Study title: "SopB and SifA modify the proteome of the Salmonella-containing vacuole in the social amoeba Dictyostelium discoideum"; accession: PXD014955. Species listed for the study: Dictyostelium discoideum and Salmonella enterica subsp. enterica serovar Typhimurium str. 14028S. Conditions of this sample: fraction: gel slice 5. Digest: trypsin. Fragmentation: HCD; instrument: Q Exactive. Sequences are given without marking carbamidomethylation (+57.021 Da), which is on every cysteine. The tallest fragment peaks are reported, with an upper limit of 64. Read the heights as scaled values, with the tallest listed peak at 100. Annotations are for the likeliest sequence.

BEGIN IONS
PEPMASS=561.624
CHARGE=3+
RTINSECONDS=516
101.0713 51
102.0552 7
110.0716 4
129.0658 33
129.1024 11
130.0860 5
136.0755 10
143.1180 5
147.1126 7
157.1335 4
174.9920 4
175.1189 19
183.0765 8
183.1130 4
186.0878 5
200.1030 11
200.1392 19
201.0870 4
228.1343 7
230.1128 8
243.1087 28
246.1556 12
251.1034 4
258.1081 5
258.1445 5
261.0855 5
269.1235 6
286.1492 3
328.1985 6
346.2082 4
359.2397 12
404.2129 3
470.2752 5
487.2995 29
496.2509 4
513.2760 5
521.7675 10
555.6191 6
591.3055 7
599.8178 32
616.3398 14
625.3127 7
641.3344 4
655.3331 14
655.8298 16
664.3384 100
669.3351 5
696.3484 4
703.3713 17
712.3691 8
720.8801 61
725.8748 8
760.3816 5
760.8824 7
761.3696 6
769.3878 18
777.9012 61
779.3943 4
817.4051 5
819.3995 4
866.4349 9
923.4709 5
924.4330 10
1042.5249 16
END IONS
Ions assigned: 175.1189: y(1) +R, 246.1556: y(2) +A, 359.2397: y(3) +L, 487.2995: y(4) +Q, 616.3398: y(5) +E, 703.3713: y(6) +S, 1042.5249: y(10), 521.7675: y(10)²⁺, 599.8178: y(11)²⁺ +R, 664.3384: y(12)²⁺ +E, 720.8801: y(13)²⁺ +L, 777.9012: y(14)²⁺ +N, 129.0658: b(2) +GA, 243.1087: b(3) +N, 641.3344: b(6) +LER, 470.2752: y(4)-NH3, 591.3055: y(11)-NH3²⁺, 655.3331: y(12)-H2O²⁺, 655.8298: y(12)-NH3²⁺, 712.3691: y(13)-NH3²⁺, 769.3878: y(14)-NH3²⁺, 101.0713: a(2), 555.6191: prec-H2O³⁺, 186.0878: internal AN, 200.1392: internal NL-CO, 228.1343: internal NL, 230.1128: internal EQ-CO, 258.1081: internal EQ, 286.1492: internal ER, 513.2760: internal NLER, 102.0552: Imm-E
Leading candidate: GANLERPGANSEQLAR, probability 99%
PTMs: none
Formula: C68H115N25O25
Monoisotopic mass: 1681.8496 Da
Share of listed intensity explained: 77%
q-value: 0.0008
Protein: 3-hydroxy-3-methylglutaryl-coenzyme A reductase 2 (hmgB, P34136)
Observed mass: 1681.850 Da
Stretches of unproven order: G1-A2, P7-N10